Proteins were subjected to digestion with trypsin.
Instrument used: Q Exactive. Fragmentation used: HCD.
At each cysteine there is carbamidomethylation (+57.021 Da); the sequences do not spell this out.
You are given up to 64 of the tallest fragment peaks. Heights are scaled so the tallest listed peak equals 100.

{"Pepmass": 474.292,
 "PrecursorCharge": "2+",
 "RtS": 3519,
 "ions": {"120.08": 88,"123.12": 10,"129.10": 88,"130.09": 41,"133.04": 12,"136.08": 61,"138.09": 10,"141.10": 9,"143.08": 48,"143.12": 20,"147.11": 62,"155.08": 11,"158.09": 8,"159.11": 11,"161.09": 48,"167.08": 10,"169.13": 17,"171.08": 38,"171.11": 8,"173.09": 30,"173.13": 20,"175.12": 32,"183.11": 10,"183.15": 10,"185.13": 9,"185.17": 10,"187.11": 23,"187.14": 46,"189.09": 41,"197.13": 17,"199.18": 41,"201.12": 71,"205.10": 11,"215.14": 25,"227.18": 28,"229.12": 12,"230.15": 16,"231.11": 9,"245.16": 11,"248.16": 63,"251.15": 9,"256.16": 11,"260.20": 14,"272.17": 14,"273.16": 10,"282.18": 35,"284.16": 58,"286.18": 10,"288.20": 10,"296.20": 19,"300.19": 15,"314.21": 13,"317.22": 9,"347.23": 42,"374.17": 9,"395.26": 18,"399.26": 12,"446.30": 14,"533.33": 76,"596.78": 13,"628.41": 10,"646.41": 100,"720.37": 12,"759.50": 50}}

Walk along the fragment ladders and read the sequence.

The precursor at m/z 474.292 with charge 2+ has a neutral mass of 946.569 Da.

y series | from C-terminus | start H2O + H+ (19.018):
y1 147.11: +128.09 = K
y2 248.16: +101.05 = T
y3 347.23: +99.07 = V
y4 446.30: +99.07 = V
y5 533.33: +87.03 = S
y6 646.41: +113.08 = L/I
y7 759.50: +113.09 = L/I
Whole peptide (MH+) minus the last y ion: 188.08 = a gap (could be G + M, or S + T, in either order)

These steps get as far as <188.08>LLSVVTK, leaving the gaps open. L stands for leucine or isoleucine, which have the same mass.

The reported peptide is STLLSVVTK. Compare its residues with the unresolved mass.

The gap of 188.08 is ST, calculated 188.080.
Total: 946.570 Da calculated, 946.569 Da from the precursor.

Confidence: 0.99
Explained peaks:
- 646.41: y6
- 129.10: y1-H2O
- 533.33: y5
- 248.16: y2
- 147.11: y1
- 284.16: b3-H2O
- 759.50: y7
- 161.09: a2
- 347.23: y3
- 189.09: b2
- 130.09: y1-NH3
- 171.08: b2-H2O
- 282.18: int(LSV-H2O)
- 215.14: y4-NH3^2
- 296.20: int(LLS-H2O)
- 230.15: y2-H2O
- 300.19: int(LSV)
- 446.30: y4
- 314.21: int(LLS)
- 399.26: int(LSVV)
- 628.41: y6-H2O
- 286.18: int(SVV)